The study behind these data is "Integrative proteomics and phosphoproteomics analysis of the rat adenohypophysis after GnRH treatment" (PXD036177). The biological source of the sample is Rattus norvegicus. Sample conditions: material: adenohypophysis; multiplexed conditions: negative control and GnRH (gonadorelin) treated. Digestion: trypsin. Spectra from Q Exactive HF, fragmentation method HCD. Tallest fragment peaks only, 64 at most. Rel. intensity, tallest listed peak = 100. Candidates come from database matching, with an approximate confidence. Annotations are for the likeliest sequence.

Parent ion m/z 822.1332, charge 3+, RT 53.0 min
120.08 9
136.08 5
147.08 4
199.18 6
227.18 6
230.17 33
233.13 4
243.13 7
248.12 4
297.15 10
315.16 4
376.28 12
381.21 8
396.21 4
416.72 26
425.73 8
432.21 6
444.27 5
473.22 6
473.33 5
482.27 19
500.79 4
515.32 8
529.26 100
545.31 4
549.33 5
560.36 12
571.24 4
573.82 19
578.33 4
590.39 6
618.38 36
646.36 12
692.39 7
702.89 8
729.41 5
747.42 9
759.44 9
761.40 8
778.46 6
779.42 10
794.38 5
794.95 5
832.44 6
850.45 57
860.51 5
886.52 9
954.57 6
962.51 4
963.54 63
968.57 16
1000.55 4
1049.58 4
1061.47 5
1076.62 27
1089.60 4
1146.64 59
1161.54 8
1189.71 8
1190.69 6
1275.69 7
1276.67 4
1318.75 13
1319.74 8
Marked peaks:
- imm F, 120.08
- imm Y, 136.08
- y1, 147.08
- internal-LL-CO, 199.18
- internal-LL, 227.18
- intact tag, 230.17
- internal-LE, 243.13
- y2, 248.12
- y4, 432.21
- b2, 444.27
- y5, 529.26
- b3, 545.31
- y8++, 573.82
- internal-PYK(tmt), 618.38
- b4, 692.39
- internal-EPYK(tmt), 747.42
- b5-H2O, 761.40
- b5, 779.42
- b6-H2O, 832.44
- b6, 850.45
- y6, 886.52
- b7, 963.54
- b13++, 968.57
- y7, 1049.58
- b8, 1076.62
- y8, 1146.64
- b9, 1189.71
- y9, 1275.69
- b10, 1318.75
ID: (tmt)-VN(deam)TFSALLLEPYK(tmt)PPSTQ (0.98)
PTMs: a TMT 6/10/11-plex tag on the N-terminus, deamidation on N2 and a TMT 6/10/11-plex tag on K13 | Molecular formula: C109[13C]8H184N22[15N]2O33 | Precursor mass error: +4.5 ppm | Matched intensity: 68% | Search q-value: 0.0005 | Protein's organism: Rattus norvegicus | Observed mass: 2463.378 Da | Order not shown by the fragments: V1-N2, P15-S16